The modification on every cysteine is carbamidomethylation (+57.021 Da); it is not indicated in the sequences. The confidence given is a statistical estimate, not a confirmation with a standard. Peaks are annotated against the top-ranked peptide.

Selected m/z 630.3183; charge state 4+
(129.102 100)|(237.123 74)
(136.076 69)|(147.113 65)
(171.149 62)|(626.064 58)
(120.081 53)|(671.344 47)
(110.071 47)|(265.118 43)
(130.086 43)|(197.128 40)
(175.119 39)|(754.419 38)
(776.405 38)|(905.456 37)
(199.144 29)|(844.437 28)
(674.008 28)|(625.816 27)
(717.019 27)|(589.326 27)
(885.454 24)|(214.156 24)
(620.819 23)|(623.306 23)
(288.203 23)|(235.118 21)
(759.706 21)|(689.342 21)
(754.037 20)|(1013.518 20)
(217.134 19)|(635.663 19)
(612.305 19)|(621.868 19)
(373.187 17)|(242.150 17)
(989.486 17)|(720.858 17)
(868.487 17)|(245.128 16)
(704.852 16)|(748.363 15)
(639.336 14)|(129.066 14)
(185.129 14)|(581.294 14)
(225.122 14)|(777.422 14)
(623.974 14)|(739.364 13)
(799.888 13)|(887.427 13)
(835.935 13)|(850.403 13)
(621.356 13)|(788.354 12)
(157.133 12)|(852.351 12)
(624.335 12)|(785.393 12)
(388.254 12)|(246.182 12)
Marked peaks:
147.113  y1 +K
388.254  y3 +IQ
689.342  y6 +ADD
989.486  y9 +GDK
635.663  y18+++
674.008  y19+++ +D
717.019  y20+++ +E
759.706  y21+++ +Q
242.150  b2 +QL
129.102  y1-H2O
130.086  y1-NH3
225.122  b2-NH3
639.336  b12-H2O++
720.858  b13-H2O++
214.156  a2
625.816  prec-H2O++++
626.064  prec-NH3++++
136.076  Imm-Y
Plausible peptides:
  QLQEDAARLQAAYAGDKADDIQK [fairly confident]
Modifications: none
Monoisotopic mass: 2517.2459 Da
Error: -0.7 ppm
Intensity explained: 35%
Bonds covered: 8 of 22
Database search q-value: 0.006
Residues the ladder does not order: Q1-L2, A6-A14, G15-K17, A18-D20, I21-Q22

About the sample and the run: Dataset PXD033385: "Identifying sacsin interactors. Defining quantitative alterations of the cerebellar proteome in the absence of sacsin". The study's record names Homo sapiens and Mus musculus. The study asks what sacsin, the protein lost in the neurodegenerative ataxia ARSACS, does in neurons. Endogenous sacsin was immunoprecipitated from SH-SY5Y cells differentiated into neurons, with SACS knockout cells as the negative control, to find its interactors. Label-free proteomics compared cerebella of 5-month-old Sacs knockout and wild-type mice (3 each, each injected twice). Conditions of this sample: strain: C57BL/6; material: cerebellum; genotype: wild type; extract: whole tissue lysate (8 M urea); method: Orbitrap Exploris 480. Peptides were generated by digestion with trypsin. The spectra were recorded with HCD fragmentation.